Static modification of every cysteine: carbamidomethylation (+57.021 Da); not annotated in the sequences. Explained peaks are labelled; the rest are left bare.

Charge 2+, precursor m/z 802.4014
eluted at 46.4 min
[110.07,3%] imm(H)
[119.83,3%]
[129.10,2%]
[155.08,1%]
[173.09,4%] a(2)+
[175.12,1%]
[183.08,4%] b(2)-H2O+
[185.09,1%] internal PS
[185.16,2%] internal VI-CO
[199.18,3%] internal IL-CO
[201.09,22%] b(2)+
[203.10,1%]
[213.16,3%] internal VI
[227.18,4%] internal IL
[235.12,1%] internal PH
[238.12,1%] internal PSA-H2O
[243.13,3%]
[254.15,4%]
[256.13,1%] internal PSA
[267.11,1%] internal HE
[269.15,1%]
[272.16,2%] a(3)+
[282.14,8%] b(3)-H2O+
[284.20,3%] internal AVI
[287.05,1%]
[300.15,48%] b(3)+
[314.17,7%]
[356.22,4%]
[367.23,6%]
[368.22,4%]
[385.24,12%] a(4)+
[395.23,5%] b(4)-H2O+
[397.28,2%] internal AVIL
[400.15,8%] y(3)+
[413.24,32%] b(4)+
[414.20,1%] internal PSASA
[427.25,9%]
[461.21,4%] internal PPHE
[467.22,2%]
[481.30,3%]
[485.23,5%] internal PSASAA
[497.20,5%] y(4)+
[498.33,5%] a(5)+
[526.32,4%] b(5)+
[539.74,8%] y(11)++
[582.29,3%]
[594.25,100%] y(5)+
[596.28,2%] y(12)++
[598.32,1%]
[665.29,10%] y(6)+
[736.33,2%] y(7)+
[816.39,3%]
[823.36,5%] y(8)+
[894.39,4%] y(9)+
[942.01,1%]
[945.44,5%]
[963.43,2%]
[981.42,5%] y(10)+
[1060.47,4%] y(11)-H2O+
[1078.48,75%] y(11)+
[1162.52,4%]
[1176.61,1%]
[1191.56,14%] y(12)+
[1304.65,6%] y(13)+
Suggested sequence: EAVILPSASAAPPHED (0.99)
PTMs: none | Chemical formula: C70H110N18O25 | Mass error: -0.4 ppm | Explained intensity: 86% | Precursor neutral mass: 1602.788 Da | Peptide ends: one end was not made by the enzyme | Stretches of unproven order: E1-A2, H14-D16

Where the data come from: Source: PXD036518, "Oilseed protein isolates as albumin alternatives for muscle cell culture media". Protein cleavage by trypsin. Fragmentation: HCD; instrument: Orbitrap Exploris 480.